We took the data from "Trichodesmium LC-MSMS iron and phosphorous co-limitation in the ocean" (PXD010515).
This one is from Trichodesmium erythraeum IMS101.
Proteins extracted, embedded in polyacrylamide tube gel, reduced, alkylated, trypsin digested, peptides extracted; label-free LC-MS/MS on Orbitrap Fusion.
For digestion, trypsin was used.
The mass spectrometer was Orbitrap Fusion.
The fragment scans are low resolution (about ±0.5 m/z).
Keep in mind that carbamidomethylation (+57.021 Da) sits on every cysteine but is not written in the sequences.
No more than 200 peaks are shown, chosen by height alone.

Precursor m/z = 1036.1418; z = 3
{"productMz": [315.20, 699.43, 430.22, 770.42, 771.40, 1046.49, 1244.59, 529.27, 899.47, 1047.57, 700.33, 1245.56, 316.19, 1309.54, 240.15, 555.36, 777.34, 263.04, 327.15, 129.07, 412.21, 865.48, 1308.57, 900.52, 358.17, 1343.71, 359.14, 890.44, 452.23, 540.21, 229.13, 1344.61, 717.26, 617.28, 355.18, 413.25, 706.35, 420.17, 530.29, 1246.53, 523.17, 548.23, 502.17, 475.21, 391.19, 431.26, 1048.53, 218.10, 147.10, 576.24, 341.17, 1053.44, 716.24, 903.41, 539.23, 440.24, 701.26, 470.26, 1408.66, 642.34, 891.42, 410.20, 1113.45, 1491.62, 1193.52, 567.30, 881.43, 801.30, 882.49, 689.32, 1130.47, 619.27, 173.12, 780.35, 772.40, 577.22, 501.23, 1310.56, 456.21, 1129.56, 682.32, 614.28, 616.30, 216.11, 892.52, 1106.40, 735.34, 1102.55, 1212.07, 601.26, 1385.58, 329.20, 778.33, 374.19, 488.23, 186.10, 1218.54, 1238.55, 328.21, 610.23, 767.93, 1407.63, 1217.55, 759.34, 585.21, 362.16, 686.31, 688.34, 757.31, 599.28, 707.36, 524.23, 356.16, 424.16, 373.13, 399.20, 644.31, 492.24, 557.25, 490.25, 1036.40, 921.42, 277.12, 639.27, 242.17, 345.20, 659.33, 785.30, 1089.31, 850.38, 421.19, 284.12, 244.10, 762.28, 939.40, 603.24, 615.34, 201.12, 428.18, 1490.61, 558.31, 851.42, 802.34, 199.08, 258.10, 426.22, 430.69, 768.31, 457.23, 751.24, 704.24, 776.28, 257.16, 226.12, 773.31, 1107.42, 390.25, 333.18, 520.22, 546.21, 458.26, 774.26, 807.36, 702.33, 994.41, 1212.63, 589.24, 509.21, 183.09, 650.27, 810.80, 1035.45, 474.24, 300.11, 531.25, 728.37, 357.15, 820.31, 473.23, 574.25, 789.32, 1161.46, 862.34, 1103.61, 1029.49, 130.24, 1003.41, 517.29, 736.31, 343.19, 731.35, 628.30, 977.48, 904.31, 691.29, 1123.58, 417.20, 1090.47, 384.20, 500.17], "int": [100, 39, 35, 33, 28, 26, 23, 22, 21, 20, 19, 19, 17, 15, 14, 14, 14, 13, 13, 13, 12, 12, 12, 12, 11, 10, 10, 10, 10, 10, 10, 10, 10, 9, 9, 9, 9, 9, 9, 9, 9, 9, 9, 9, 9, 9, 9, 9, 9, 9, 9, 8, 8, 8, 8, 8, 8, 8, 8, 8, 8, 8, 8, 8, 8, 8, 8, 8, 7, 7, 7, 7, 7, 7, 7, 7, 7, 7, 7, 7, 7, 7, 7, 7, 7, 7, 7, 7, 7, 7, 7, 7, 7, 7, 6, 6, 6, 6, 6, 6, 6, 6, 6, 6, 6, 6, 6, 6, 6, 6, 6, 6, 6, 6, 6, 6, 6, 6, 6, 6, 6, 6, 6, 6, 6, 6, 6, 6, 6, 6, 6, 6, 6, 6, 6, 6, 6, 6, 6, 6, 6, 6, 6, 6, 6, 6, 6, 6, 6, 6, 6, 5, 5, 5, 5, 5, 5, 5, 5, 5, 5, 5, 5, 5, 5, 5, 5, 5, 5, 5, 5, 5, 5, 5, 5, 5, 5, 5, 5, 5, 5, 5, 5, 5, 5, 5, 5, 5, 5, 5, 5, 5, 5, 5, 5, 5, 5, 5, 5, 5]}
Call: EKDFNTGFNAANNEFVDM(ox)FEAGIVDPAK, 99%
Matched intensity: 33% | Bond coverage: 20 of 27 | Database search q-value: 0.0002
Annotated peaks: 147.10: y1 +K, 218.10: y2 +A, 315.20: y3 +P, 430.22: y4 +D, 529.27: y5 +V, 642.34: y6 +I, 699.43: y7 +G, 770.42: y8 +A, 899.47: y9 +E, 1046.49: y10 +F, 1193.52: y11 +M(ox), 1308.57: y12 +D, 1407.63: y13 +V, 258.10: b2 +EK, 373.13: b3 +D, 520.22: b4 +F, 735.34: b6 +NT, 939.40: b8 +GF, 470.26: b8++, 1053.44: b9 +N, 1309.54: b12 +AAN, 129.07: y1-H2O, 412.21: y4-H2O, 881.43: y9-H2O, 890.44: y16-H2O++, 240.15: b2-H2O, 355.18: b3-H2O, 502.17: b4-H2O, 617.28: b5-NH3, 717.26: b6-H2O, 921.42: b8-H2O, 345.20: a3, 530.29: y5 M+1, 700.33: y7 M+1, 900.52: y9 M+1, 1047.57: y10 M+1, 1310.56: b12 M+1